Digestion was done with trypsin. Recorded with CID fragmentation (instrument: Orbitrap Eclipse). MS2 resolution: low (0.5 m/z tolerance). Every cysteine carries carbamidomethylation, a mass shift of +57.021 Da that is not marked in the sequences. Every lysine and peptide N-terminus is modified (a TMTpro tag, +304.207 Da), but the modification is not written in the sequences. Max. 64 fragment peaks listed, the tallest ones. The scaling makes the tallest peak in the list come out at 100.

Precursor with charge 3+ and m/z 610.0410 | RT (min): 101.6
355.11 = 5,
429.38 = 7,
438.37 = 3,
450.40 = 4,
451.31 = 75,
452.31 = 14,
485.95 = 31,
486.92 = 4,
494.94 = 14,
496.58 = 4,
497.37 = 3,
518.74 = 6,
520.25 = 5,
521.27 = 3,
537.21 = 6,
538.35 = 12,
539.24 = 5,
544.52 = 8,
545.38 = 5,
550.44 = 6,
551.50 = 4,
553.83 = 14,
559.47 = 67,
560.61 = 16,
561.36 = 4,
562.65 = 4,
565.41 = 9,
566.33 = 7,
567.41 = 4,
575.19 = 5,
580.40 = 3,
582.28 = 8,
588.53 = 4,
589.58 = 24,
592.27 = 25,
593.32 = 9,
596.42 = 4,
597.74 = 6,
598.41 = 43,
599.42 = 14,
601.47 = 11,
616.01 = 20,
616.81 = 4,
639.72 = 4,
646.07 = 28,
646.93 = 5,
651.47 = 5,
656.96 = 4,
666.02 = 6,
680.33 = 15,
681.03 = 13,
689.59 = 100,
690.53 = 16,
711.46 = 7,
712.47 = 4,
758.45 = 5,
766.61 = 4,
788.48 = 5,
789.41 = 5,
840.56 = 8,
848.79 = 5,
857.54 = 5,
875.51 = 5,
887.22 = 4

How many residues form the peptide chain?
A total of 11 residues.

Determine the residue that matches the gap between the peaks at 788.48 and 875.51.
Between the peaks lies a gap of 87.03, matching serine (S), for which the residue mass is 87.03.

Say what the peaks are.
y1 451.31, y1 iso1 452.31, b7-H2O^2 485.95, b7^2 494.94, b8^2 559.47, b3 588.53, y2 598.41, y2 iso1 599.42, b9^2 616.01, b10-H2O^2 680.33, b10^2 689.59, y3 711.46, y3 iso1 712.47, b5 788.48, y4 840.56, b6 875.51

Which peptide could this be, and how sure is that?
1) GILEASLELFK (99%)

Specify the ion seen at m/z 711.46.
You are looking at y3 at m/z 711.46, which corresponds to the last 3 residues (LFK), charge 1+.

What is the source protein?
Transient receptor potential cation channel subfamily V member 2 (TRPV2, Q9Y5S1), residues 592 to 602.

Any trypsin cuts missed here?
Missed sites: 0.